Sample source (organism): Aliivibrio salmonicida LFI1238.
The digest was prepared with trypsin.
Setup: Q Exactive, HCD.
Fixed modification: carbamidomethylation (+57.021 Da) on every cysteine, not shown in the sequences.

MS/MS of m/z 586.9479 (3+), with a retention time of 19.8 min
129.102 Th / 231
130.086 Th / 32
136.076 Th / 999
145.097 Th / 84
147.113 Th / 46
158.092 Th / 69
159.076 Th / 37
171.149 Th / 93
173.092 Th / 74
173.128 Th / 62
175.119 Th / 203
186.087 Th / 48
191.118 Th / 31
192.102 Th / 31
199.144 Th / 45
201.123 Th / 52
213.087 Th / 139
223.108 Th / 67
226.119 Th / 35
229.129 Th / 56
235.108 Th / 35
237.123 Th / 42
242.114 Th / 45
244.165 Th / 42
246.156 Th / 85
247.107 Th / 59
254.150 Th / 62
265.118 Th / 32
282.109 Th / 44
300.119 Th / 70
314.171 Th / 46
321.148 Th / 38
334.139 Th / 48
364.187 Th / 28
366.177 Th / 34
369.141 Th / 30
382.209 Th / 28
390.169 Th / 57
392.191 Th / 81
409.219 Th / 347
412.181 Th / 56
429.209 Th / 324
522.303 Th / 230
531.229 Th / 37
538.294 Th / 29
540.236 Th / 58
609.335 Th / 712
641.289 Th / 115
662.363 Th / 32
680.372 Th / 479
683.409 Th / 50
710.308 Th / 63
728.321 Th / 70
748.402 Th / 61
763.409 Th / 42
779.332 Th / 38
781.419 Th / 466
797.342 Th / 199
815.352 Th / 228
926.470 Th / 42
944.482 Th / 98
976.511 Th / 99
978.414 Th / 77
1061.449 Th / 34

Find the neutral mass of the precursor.
1757.822 Da [(m/z − 1.00728) × 3].

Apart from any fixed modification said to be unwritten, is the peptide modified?
The answer is no.

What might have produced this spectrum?
KNADPDSSYTASLYAR
Conf.: near certain
Other possibilities: nothing close

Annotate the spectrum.
136.076 → imm Y
609.335 → y5
680.372 → y6
781.419 → y7
409.219 → y3
429.209 → b4
522.303 → y4
815.352 → b8
175.119 → y1
797.342 → b8-H2O
213.087 → internal DP
641.289 → b6
944.482 → y8
246.156 → y2
145.097 → internal TA-CO
392.191 → y3-NH3
978.414 → b9
173.092 → internal TA
728.321 → b7
300.119 → internal PDS
158.092 → y1-NH3
710.308 → b7-H2O
173.128 → internal SL-CO
247.107 → internal YT-H2O
540.236 → b10^2+
229.129 → y2-NH3
412.181 → b4-NH3
201.123 → internal SL
186.087 → internal NA
282.109 → internal PDS-H2O
763.409 → y7-H2O
926.470 → y8-H2O
237.123 → internal YT-CO
321.148 → b6^2+
531.229 → b10-H2O^2+
159.076 → internal AS
226.119 → b2-NH3
235.108 → internal YA
1061.449 → b10-H2O
265.118 → internal YT
662.363 → y6-H2O
364.187 → internal SLY
382.209 → y7-H2O^2+

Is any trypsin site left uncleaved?
n = 1; after K1.

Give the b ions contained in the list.
b4, b6, b7, b8, b9 and b10.

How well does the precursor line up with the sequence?
From the calculated m/z, 586.9480, an error of -0.1 ppm follows.

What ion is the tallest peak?
The peak at m/z 136.076 is assigned to imm Y, which represents the immonium ion of tyrosine.